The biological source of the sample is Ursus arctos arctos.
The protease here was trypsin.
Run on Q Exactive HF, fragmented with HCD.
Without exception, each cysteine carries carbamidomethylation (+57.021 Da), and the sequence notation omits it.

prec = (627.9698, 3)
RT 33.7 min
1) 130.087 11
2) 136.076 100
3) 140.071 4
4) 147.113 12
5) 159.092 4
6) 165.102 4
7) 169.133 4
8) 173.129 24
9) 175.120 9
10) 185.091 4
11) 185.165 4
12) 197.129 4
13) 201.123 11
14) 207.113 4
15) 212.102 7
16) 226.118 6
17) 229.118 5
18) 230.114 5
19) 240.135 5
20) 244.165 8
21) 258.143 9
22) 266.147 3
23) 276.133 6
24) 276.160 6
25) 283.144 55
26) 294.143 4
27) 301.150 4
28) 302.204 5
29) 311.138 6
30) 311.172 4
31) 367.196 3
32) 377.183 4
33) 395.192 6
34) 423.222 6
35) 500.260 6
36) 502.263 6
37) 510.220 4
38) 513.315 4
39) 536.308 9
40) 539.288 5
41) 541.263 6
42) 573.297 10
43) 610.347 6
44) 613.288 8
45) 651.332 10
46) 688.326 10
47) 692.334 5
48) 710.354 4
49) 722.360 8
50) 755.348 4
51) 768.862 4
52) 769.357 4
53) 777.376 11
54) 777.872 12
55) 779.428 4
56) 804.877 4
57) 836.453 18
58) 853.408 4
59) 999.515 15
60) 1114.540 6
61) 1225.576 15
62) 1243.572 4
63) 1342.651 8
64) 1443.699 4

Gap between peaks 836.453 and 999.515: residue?
A difference of 163.062 is observed; it matches tyrosine (Y), residue mass 163.063.

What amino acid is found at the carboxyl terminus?
Lysine (K)

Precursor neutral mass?
1880.888 Da. Working: subtract the proton mass 1.00728 from the m/z, then multiply by 3.

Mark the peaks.
y1-17 at 130.09 | Imm-Y at 136.08 | y1 at 147.11 | TV-28 internal at 173.13 | TV internal at 201.12 | QT-18 internal at 212.10 | VT[Formyl] internal at 229.12 | QT internal at 230.11 | y2-18 at 258.14 | FQ internal at 276.13 | y2 at 276.16 | a2 at 283.14 | GKD internal at 301.15 | b2 at 311.14 | FQT internal at 377.18 | y3 at 423.22 | y8^2+ at 500.26 | y4 at 536.31 | y10-18^2+ at 613.29 | y5 at 651.33 | y12^2+ at 722.36 | y13-18^2+ at 777.38 | y13-17^2+ at 777.87 | y6 at 779.43 | y7 at 836.45 | y8 at 999.52 | y9 at 1114.54 | y10-18 at 1225.58 | y10 at 1243.57 | y11 at 1342.65 | y12 at 1443.70

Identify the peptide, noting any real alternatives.
YFQTVT[Formyl]DYGKDLFEK, probability 0.90

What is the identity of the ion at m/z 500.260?
At m/z 500.260: y8^2+, corresponding to the last 8 residues (YGKDLFEK), charge 2+.